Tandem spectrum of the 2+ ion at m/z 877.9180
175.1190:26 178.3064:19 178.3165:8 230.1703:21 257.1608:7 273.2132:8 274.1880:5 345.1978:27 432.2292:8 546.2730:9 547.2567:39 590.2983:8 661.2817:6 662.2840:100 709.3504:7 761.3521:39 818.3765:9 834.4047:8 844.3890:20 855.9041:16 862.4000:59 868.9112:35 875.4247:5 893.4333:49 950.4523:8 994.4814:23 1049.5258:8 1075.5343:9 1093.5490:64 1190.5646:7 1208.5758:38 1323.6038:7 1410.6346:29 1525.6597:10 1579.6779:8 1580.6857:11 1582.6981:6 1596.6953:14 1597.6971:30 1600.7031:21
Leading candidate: (+229.16)-DSDDVTPSSSSSSVR (confidence 0.99)
Theoretical neutral mass: 1753.8169 Da | Intensity explained: 76% | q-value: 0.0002 | Taxon: Arabidopsis thaliana | Order not fixed by the main ion series: P7-S8
Annotated peaks:
y1 175.1190
y2 274.1880
y7 709.3504
y9 893.4333
y10 994.4814
y11 1093.5490
y12 1208.5758
y13 1323.6038
y14 1410.6346
b1 345.1978
b2 432.2292
b3 547.2567
b4 662.2840
b5 761.3521
b6 862.4000
y2-NH3 257.1608
y9-H2O 875.4247
y11-H2O 1075.5343
y12-H2O 1190.5646
b6-H2O 844.3890
a6 834.4047
parent-H2O²⁺ 868.9112
intact tag 230.1703

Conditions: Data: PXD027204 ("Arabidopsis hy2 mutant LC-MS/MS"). Sample species: Arabidopsis thaliana. Sample conditions: strain: Col-4; material: seedlings; genotype: wild type; medium: half-strength Murashige and Skoog, 1% sucrose, agar; fraction: 5. Enzyme used for proteolysis: trypsin. Recorded with HCD fragmentation (instrument: Orbitrap Fusion Lumos).